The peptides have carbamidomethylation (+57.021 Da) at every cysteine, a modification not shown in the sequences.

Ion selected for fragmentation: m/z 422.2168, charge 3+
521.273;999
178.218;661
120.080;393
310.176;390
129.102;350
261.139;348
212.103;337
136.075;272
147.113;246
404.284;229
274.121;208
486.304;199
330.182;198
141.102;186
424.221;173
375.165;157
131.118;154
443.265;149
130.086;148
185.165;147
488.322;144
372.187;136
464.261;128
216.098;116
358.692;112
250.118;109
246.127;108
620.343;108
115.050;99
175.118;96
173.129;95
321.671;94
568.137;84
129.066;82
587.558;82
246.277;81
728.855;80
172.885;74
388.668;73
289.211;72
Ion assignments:
y1-H2O 129.102
y1-NH3 130.086
imm. Y 136.075
y1 147.113
a2 246.127
b3-NH3^2+ 250.118
y4^2+ 261.139
b2 274.121
y2 310.176
internal PNY 375.165
y3 424.221
y4 521.273
y5 620.343
Candidate: LCK[GG]EVPNYK
Confidence: 0.99
Chemical formula: C55H89N15O17S
Theoretical neutral mass: 1263.6282 Da
Explained intensity: 46%
Backbone bonds with an ion: 6 of 8
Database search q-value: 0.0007
Organism: Homo sapiens
Precursor neutral mass: 1263.629 Da
Order not shown by the fragments: L1-C2, K3-E4

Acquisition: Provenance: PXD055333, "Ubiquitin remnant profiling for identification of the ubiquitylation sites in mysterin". Organism: Homo sapiens. Conditions of this sample: strain: HEK293T; material: cells; extract: K-ε-GG ubiquitin remnant peptide enrichment. For digestion, trypsin was used. Data were collected with HCD fragmentation on Orbitrap Fusion Lumos.